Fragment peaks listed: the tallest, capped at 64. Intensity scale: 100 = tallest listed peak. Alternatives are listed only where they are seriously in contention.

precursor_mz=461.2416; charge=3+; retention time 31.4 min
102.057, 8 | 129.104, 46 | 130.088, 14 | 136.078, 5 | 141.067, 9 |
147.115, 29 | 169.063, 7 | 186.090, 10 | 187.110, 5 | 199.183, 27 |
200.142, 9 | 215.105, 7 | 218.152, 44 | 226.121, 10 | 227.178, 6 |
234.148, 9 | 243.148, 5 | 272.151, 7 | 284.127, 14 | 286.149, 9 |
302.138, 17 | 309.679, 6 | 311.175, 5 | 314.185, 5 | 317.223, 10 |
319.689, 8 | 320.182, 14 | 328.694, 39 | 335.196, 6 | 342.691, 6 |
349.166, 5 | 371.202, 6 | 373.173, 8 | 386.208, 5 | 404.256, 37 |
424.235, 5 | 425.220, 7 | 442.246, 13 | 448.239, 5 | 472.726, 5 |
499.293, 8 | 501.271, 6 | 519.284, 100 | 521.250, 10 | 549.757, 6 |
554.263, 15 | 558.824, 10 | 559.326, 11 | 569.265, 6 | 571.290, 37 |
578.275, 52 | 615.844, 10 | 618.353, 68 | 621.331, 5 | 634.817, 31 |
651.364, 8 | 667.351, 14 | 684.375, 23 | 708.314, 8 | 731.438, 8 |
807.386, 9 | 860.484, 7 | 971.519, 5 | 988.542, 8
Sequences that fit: {"ILGGPHVDEETSK": "99%"}
Chemical formula: C59H96N16O22 | Theoretical neutral mass: 1380.6885 Da | Precursor mass error: +10.5 ppm | Share of listed intensity explained: 28% | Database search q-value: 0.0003 | Observed mass: 1380.703 Da | Residues the ladder does not order: D8-E10
Labelled peaks: 102.057 -> imm E, 129.104 -> y1-H2O, 130.088 -> y1-NH3, 147.115 -> y1, 199.183 -> a2, 227.178 -> b2, 234.148 -> y2, 335.196 -> y3, 349.166 -> internal-GGPH, 472.726 -> y8++, 521.250 -> y9++, 569.265 -> y11-H2O++, 578.275 -> y11++, 634.817 -> y12++, 708.314 -> y6, 807.386 -> y7

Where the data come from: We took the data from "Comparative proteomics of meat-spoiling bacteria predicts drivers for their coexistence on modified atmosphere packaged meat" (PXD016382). Sample details: material: bacterial cells; medium: meat simulation medium; time: exponential growth phase. Digestion enzyme: trypsin. Acquisition details: instrument Q Exactive HF-X, fragmentation HCD.